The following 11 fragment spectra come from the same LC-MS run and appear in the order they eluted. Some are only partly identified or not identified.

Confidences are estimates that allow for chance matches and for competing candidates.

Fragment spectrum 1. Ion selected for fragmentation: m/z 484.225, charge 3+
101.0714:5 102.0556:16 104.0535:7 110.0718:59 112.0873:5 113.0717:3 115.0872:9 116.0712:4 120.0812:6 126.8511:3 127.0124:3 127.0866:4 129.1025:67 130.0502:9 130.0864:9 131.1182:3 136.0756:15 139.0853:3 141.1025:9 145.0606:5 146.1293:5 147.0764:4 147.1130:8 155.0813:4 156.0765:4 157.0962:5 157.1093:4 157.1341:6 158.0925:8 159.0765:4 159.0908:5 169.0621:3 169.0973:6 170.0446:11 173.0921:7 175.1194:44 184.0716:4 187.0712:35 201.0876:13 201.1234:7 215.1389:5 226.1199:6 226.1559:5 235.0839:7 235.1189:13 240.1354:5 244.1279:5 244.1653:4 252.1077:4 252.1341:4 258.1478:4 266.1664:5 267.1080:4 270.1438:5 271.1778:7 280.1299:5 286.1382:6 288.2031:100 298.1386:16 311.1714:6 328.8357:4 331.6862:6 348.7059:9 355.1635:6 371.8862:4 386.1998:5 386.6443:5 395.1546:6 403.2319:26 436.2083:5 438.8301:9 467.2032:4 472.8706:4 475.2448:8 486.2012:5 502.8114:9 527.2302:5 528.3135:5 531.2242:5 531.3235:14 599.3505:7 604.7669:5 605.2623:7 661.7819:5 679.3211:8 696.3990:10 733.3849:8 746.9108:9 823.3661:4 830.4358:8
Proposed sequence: KNHEEEMKDLR and a sodium ion in place of a proton (+21.982 Da), position not fixed by the fragments
Probability correct: 90%
Fragment assignments: 288.20 [y2]; 110.07 [imm(H)]; 175.12 [y1]; 403.23 [y3]; 102.06 [imm(E)]; 531.32 [y4]; 158.09 [y1-NH3]; 271.18 [y2-NH3]; 104.05 [imm(M)]; 395.15 [b6^2+]; 226.12 [b2-NH3]; 331.69 [y5^2+]; 604.77 [y9^2+]; 527.23 [y8-H2O^2+]; 112.09 [imm(R-NH3)]; 386.20 [y3-NH3]; 386.64 [b6-NH3^2+]; 266.17 [y4^2+]; 661.78 [y10^2+]; 531.22 [b4]; 157.11 [y1-H2O]; 113.07 [b2-H2O^2+]

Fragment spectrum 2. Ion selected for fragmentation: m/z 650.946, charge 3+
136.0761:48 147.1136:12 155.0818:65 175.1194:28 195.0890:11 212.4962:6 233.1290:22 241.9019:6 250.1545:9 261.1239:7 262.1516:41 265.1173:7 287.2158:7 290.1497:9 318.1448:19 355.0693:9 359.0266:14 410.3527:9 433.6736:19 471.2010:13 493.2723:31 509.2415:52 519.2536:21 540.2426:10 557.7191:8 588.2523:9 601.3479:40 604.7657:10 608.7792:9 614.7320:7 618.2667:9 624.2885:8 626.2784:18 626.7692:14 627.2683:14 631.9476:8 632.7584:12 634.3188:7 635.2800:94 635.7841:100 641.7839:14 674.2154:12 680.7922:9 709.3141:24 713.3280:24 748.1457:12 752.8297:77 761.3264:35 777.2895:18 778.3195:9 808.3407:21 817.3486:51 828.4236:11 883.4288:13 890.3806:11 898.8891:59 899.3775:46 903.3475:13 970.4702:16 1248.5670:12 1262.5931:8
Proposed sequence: unidentified

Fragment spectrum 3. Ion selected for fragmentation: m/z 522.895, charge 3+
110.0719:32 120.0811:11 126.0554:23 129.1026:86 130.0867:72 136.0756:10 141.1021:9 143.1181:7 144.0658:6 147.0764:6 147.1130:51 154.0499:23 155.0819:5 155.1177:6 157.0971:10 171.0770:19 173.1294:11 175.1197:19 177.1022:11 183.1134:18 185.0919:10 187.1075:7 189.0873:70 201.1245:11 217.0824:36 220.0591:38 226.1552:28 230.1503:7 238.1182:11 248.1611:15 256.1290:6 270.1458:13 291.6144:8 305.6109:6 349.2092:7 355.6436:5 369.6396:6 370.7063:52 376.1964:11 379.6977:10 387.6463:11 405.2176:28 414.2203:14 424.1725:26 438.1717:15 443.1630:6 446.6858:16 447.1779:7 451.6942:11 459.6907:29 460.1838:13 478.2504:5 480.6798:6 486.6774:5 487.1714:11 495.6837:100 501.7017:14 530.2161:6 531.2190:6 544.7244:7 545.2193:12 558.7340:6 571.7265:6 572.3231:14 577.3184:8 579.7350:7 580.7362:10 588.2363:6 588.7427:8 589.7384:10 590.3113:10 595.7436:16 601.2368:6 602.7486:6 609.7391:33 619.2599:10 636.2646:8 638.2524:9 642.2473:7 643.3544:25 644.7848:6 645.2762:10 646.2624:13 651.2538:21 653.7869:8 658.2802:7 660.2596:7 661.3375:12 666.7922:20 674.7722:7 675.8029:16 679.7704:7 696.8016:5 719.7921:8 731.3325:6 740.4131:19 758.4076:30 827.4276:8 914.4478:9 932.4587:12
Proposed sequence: SELNQQHDVETTK, carrying a calcium ion in place of two protons (+37.947 Da) at an undetermined site
Probability correct: 90%
Fragment assignments: 495.68 [b8^2+]; 129.10 [y1-H2O]; 130.09 [y1-NH3]; 189.09 [a2]; 147.11 [y1]; 217.08 [b2]; 609.74 [b10^2+]; 110.07 [imm(H)]; 651.25 [b11-H2O^2+]; 666.79 [y11-H2O^2+]; 675.80 [y11^2+]; 248.16 [y2]; 545.22 [b9^2+]; 487.17 [b8-NH3^2+]; 619.26 [y10^2+]; 577.32 [y5]; 660.26 [b11^2+]; 349.21 [y3]; 230.15 [y2-H2O]; 486.68 [b8-H2O^2+]; 478.25 [y4]

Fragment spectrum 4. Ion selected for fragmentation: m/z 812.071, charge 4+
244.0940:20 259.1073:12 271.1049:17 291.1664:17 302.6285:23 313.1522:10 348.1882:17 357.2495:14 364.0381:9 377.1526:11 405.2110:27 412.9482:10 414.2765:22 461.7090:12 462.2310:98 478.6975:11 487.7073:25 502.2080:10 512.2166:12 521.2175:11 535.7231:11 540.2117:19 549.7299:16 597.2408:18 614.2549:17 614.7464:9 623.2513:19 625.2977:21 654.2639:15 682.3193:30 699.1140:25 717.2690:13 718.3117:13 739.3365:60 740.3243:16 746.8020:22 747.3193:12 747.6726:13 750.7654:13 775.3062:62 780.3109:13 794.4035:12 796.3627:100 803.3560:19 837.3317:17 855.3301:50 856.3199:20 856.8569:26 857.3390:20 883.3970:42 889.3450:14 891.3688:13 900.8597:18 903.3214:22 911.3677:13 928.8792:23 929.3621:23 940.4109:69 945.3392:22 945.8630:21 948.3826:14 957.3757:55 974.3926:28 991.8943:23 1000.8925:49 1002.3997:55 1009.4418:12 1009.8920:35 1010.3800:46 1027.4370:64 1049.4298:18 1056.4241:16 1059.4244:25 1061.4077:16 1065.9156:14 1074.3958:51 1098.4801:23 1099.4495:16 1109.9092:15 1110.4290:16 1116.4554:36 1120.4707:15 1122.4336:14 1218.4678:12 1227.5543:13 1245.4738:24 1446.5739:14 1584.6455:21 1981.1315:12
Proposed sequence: GGSGGSHGGGSGFGGESGGSYGGGEEASGSGGGYGGGSGK, carrying a sodium ion in place of a proton (+21.982 Da) at an undetermined site
Probability correct: 90%
Fragment assignments: 796.36 [y10]; 462.23 [y6]; 940.41 [y12]; 1027.44 [y13]; 775.31 [y19^2+]; 739.34 [y9]; 1002.40 [b13]; 957.38 [y23^2+]; 1074.40 [b26^2+]; 855.33 [b12]; 1000.89 [y24^2+]; 883.40 [y11]; 1116.46 [b15]; 1009.89 [b25^2+]; 682.32 [y8]; 405.21 [y5]; 856.86 [y20^2+]; 1059.42 [b14]; 1245.47 [b16]; 928.88 [y22^2+]; 1098.48 [y14]; 991.89 [y24-H2O^2+]; 746.80 [y18^2+]; 625.30 [y7]; 244.09 [internal GGE]; 540.21 [b7]; 623.25 [b16^2+]; 597.24 [b8]; 291.17 [y3]; 614.25 [y15^2+]; 348.19 [y4]; 837.33 [b12-H2O]; 549.73 [b15-H2O^2+]; 1056.42 [y25-H2O^2+]; 654.26 [b9]; 1109.91 [b27^2+]; 1122.43 [y27^2+]; 948.38 [y34^3+]; 1446.57 [b19]; 780.31 [b11-H2O]; 891.37 [y21-H2O^2+]; 1009.44 [y13-H2O]; 259.11 [b4]; 461.71 [y12-H2O^2+]; 521.22 [b14-H2O^2+]; 313.15 [y7^2+]

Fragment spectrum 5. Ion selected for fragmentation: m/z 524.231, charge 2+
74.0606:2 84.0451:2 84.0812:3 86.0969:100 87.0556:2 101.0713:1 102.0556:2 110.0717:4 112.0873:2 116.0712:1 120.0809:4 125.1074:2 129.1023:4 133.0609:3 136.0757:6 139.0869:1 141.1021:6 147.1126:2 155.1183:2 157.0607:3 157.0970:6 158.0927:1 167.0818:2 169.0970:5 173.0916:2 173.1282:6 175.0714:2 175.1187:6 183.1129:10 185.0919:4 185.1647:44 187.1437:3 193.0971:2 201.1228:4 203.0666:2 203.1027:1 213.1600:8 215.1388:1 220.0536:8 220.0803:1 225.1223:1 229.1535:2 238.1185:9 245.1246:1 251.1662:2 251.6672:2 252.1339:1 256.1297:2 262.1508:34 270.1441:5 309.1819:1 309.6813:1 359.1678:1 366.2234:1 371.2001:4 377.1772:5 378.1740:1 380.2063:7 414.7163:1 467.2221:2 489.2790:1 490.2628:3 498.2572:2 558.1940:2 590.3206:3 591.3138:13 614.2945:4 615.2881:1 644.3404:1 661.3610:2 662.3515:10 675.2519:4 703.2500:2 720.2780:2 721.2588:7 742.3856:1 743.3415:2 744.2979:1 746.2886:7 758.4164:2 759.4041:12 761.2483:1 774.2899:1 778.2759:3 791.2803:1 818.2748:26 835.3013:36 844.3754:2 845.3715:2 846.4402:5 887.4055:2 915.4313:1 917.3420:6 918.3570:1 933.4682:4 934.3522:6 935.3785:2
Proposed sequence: SDTEFYER with an M+1 precursor
Probability correct: 55%
Fragment assignments: 136.08 [imm(Y)]; 175.12 [y1]; 120.08 [imm(F)]; 614.29 [y4]; 84.05 [imm(E-H2O)]; 203.07 [b2]; 175.07 [a2]; 74.06 [imm(T)]; 845.37 [y6 isotope]; 112.09 [imm(R-NH3)]; 743.34 [y5]; 844.38 [y6]; 102.06 [imm(E)]; 467.22 [y3]; 158.09 [y1-NH3]

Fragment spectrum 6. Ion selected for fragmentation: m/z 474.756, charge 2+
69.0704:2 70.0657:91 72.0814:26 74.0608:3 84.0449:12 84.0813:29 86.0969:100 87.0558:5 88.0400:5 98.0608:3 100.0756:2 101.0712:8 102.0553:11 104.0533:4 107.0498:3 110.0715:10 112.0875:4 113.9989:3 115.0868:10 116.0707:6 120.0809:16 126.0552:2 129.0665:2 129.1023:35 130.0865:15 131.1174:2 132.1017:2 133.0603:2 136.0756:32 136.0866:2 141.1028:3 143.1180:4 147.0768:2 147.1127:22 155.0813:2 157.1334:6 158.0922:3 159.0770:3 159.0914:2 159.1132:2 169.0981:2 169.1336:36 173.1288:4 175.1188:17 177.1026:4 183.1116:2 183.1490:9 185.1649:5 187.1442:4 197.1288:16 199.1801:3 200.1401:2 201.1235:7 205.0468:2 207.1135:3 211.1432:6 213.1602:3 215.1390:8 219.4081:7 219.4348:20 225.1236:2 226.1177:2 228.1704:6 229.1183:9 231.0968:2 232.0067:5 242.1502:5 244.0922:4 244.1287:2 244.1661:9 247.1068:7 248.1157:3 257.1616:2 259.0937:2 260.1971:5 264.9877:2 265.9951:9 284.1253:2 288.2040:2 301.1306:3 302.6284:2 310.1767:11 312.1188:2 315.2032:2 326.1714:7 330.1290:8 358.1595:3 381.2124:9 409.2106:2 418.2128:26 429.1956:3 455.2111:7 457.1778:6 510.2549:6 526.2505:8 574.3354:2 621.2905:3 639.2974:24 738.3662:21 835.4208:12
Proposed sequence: LPVEEAYK
Probability correct: 90%
Modified residues: none
Molecular formula: C44H69N9O14
Explained intensity: 68%
Bonds covered: 7 of 7
Fragment assignments: 86.10 [imm(L/I)]; 70.07 [imm(P)]; 169.13 [internal PV-CO]; 129.10 [y1-H2O]; 136.08 [imm(Y)]; 84.08 [imm(K-NH3)]; 418.21 [y7^2+]; 72.08 [imm(V)]; 639.30 [y5]; 147.11 [y1]; 738.37 [y6]; 197.13 [internal PV]; 130.09 [y1-NH3]; 835.42 [y7]; 84.04 [imm(E-H2O)]; 310.18 [y2]; 102.06 [imm(E)]; 381.21 [y3]; 183.15 [a2]; 229.12 [internal VE]; 330.13 [internal EEA]; 526.25 [internal PVEEA]; 326.17 [internal PVE]; 455.21 [internal PVEE]; 201.12 [internal VE-CO]; 211.14 [b2]; 510.25 [y4]; 429.20 [internal VEEA]; 621.29 [y5-H2O]; 358.16 [internal VEE]; 312.12 [internal EEA-H2O]; 409.21 [y7-H2O^2+]; 259.09 [internal EE]; 231.10 [internal EE-CO]

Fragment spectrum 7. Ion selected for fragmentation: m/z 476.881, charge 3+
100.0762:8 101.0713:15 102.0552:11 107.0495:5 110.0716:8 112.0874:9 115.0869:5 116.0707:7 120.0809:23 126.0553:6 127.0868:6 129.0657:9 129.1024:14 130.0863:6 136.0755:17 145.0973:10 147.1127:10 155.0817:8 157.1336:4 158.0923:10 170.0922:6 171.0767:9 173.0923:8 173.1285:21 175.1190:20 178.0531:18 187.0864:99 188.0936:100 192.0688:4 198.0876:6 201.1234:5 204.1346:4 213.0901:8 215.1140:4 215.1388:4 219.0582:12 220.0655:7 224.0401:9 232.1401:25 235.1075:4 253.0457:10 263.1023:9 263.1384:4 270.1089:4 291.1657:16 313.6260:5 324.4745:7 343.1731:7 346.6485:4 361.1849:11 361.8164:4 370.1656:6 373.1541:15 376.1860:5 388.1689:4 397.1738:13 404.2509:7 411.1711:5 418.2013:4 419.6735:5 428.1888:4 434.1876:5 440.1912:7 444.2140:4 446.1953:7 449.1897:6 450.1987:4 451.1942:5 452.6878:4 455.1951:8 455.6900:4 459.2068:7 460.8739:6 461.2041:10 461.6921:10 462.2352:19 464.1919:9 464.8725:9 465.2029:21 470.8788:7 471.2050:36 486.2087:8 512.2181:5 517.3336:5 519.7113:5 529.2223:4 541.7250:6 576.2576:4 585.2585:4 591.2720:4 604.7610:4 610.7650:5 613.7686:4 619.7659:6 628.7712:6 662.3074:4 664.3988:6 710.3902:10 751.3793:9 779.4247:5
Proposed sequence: unknown

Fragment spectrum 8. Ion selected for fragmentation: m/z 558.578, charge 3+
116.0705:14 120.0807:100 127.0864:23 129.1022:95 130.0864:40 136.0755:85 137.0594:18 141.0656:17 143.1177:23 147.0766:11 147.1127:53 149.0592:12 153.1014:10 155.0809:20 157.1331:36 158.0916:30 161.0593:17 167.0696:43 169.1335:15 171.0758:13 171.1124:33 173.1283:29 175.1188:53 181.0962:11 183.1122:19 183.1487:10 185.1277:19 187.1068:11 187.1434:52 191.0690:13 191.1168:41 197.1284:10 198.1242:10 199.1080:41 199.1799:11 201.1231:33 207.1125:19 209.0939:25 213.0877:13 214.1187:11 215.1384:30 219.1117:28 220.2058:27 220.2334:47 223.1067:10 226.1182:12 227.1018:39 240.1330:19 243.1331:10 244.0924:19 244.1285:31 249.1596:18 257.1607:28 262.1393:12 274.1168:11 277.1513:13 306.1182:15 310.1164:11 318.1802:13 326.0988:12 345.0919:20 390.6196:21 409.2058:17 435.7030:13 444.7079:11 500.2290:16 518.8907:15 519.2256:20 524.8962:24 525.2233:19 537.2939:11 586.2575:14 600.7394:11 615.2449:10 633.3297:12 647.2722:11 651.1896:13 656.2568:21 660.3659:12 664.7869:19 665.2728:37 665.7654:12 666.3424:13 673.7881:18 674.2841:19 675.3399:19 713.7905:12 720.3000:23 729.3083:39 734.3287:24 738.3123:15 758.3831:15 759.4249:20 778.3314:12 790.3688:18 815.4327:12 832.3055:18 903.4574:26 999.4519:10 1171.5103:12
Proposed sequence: TPEVDDEALEKFDK plus a calcium ion in place of two protons (+37.947 Da), site not determined
Probability correct: 90%
Fragment assignments: 120.08 [imm(F)]; 129.10 [y1-H2O]; 147.11 [y1]; 199.11 [b2]; 130.09 [y1-NH3]; 729.31 [y12-H2O^2+]; 665.27 [y11-NH3^2+]; 171.11 [a2]; 244.13 [y2-H2O]; 524.90 [y13^3+]; 664.79 [y11-H2O^2+]; 674.28 [y11^2+ isotope]; 673.79 [y11^2+]; 409.21 [y3]; 738.31 [y12^2+]; 666.34 [y5]; 262.14 [y2]; 778.33 [y13-NH3^2+]; 537.29 [y4]; 181.10 [b2-H2O]; 615.24 [y10-H2O^2+]

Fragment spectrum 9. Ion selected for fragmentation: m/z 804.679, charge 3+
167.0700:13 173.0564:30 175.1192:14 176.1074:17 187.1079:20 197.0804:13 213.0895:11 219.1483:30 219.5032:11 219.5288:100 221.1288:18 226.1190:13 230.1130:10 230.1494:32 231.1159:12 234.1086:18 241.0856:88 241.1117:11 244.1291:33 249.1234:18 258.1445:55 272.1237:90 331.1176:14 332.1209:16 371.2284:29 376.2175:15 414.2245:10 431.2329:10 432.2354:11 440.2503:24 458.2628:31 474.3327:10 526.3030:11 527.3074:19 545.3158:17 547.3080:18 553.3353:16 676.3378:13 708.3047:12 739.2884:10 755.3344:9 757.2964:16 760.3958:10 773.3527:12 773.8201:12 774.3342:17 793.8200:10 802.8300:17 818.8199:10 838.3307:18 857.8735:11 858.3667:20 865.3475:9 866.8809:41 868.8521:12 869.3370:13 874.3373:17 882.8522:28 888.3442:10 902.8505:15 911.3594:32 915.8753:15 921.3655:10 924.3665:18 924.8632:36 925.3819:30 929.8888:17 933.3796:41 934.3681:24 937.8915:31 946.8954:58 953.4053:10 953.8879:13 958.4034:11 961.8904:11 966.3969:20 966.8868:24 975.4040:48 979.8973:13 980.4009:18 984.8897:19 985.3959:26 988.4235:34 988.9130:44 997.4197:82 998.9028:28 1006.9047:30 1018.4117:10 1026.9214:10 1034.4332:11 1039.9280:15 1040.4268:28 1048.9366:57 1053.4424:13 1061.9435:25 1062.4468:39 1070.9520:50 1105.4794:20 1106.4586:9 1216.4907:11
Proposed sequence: GDVFTC[+57.0215]SVMHEALHNHYTQK + a potassium ion in place of a proton (+37.956 Da) (site open)
Probability correct: 40%
Fragment assignments: 272.12 [b3]; 997.42 [b9]; 946.90 [y15^2+]; 258.14 [y2-NH3]; 1070.95 [y17^2+]; 988.91 [y16-NH3^2+]; 866.88 [y14^2+]; 1062.45 [y17-NH3^2+]; 988.42 [y16-H2O^2+]; 244.13 [a3]; 937.89 [y15-H2O^2+]; 173.06 [b2]; 1061.94 [y17-H2O^2+]; 858.37 [y14-NH3^2+]; 802.83 [b14-H2O^2+]; 376.22 [y3]; 676.34 [y5]; 773.82 [y12^2+]; 773.35 [y6-NH3]; 708.30 [y11^2+]; 868.85 [b15^2+]; 857.87 [y14-H2O^2+]

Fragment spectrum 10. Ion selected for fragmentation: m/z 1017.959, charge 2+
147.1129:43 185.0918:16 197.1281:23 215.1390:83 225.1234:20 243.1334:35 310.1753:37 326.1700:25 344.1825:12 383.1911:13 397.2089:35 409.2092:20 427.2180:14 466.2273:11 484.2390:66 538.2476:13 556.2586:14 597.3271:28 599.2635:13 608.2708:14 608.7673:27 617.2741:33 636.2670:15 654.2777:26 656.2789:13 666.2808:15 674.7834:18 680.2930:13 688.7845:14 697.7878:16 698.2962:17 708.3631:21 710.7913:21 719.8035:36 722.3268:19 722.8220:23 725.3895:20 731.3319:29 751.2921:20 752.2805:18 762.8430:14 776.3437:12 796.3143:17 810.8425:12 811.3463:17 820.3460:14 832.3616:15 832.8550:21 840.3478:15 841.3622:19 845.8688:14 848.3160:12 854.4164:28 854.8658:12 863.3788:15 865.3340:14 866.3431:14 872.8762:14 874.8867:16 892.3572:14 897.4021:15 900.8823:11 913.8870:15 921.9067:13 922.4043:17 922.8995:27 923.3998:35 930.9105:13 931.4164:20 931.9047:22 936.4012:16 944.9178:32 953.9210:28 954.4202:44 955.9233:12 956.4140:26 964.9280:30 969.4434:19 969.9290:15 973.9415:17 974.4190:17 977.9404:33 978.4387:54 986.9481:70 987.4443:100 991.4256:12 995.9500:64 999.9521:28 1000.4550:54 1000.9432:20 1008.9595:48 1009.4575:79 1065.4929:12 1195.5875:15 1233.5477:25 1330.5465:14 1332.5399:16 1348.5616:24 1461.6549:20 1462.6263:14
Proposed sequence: ELTTEIDNNIEQISSYK, carrying a calcium ion in place of two protons (+37.947 Da) at an undetermined site
Probability correct: 90%
Fragment assignments: 215.14 [a2]; 1009.46 [parent-NH3^2+]; 484.24 [y4]; 1008.96 [parent-H2O^2+]; 147.11 [y1]; 310.18 [y2]; 397.21 [y3]; 243.13 [b2]; 944.92 [y16-NH3^2+]; 731.33 [y12^2+]; 597.33 [y5]; 854.42 [y7]; 326.17 [b3-H2O]; 1348.56 [y11]; 722.82 [y12-NH3^2+]; 708.36 [y6-NH3]; 1461.65 [y12]; 225.12 [b2-H2O]; 725.39 [y6]; 722.33 [y12-H2O^2+]; 674.78 [y11^2+]; 1195.59 [y10]; 666.28 [y11-NH3^2+]; 427.22 [b4-H2O]; 556.26 [b5-H2O]; 1330.55 [y11-H2O]; 344.18 [b3]; 466.23 [y4-H2O]

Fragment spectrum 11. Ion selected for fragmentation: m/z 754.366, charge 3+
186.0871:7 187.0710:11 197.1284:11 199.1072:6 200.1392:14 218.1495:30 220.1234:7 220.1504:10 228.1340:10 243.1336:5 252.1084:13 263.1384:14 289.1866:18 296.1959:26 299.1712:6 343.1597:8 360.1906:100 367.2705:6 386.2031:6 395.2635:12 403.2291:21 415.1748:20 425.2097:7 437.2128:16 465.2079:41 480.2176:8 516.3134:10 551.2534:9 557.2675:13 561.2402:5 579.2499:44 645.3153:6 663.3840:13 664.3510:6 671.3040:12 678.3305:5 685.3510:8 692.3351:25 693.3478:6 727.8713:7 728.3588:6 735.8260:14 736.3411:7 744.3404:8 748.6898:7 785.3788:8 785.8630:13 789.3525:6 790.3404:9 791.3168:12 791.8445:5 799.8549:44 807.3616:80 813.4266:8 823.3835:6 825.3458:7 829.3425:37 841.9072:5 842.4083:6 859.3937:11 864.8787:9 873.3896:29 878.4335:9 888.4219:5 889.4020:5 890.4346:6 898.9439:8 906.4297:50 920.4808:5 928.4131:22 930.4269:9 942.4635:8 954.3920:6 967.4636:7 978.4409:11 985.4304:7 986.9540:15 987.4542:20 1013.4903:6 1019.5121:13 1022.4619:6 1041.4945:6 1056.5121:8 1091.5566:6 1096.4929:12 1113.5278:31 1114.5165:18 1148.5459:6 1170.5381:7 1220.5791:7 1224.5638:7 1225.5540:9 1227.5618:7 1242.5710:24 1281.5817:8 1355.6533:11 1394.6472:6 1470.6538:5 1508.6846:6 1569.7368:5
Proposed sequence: not identified

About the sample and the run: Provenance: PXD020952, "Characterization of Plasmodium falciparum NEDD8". Sample origin: Plasmodium falciparum D10. The sample: strain: D10; material: asexual erythrocytic stage parasites (saponin-isolated); genotype: expressing HA-tagged PfNEDD8; treatment: anti-HA immunoprecipitation; medium: RPMI1640-albumax in human erythrocytes; time: asynchronous culture; extract: anti-HA immunoprecipitate, in-gel trypsin digest. Proteins were proteolysed with trypsin. Acquisition details: instrument Q Exactive HF, fragmentation HCD.